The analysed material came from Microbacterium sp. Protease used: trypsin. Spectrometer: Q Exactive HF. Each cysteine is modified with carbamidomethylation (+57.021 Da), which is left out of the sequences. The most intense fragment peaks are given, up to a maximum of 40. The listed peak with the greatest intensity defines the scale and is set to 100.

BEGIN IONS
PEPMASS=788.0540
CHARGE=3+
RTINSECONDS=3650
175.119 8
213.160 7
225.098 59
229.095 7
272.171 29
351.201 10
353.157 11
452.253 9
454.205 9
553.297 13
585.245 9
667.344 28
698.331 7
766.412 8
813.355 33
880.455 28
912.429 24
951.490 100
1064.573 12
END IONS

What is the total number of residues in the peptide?
Residues: 22.

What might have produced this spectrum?
SHQTMLDVTGNNIANVNTTGFK
Match confidence: confident

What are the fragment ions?
y_9: 951.490
b_2: 225.098
b_7: 813.355
y_6: 667.344
y_8: 880.455
b_8: 912.429
y_5: 553.297
y_10: 1064.573
b_3: 353.157
y_3: 351.201
y_4: 452.253
b_4: 454.205
b_5: 585.245
y_7: 766.412
b_6: 698.331
int(NN): 229.095

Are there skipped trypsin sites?
None.